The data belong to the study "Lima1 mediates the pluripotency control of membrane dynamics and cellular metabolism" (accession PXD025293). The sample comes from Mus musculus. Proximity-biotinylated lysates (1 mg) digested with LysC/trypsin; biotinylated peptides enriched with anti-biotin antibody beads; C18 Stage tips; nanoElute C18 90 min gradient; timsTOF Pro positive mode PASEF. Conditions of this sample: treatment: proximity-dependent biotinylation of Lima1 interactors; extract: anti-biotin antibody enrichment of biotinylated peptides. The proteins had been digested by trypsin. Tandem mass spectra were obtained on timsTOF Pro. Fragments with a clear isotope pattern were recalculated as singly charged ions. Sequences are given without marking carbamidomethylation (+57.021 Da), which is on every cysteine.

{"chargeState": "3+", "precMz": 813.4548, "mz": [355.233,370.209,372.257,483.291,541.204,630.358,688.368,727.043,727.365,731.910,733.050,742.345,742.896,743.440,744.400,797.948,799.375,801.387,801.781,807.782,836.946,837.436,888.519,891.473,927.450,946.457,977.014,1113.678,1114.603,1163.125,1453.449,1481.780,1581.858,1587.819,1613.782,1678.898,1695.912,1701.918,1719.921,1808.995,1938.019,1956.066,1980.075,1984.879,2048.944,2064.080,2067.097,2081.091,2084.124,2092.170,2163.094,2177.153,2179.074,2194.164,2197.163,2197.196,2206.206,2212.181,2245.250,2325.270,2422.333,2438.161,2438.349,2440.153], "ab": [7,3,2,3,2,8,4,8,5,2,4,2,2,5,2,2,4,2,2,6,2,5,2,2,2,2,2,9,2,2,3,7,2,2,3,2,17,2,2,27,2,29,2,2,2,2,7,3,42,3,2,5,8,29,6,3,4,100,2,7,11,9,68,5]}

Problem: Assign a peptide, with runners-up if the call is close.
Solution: {"LIQQFLTLRPDQQLHIFNTL": "confident"}

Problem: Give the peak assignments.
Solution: b3 (355.233), int IQQ (370.209), b4 (483.291), b5 (630.358), b6 (743.440), y6 (744.400), parent-NH3 3+ (807.782), b9 (1113.678), y19 2+ (1163.125), y12 (1481.780), b13 (1581.858), y14-NH3 (1678.898), y14 (1695.912), y15 (1808.995), y16 (1956.066), y17-NH3 (2067.097), y17 (2084.124), b17 (2092.170), y18-H2O (2194.164), b18 (2206.206), y18 (2212.181), y19 (2325.270), parent (2438.349)

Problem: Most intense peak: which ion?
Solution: m/z: 2212.181 | Ion: y18 | Description: the last 18 residues (QQFLTLRPDQQLHIFNTL), charge 1+

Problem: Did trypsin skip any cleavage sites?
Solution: None were missed.

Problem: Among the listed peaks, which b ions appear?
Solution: b3, b4, b5, b6, b9, b13, b17 and b18.

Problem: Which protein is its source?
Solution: Phosphatidate cytidylyltransferase 2 (Cds2, Q99L43), residues 408 to 427.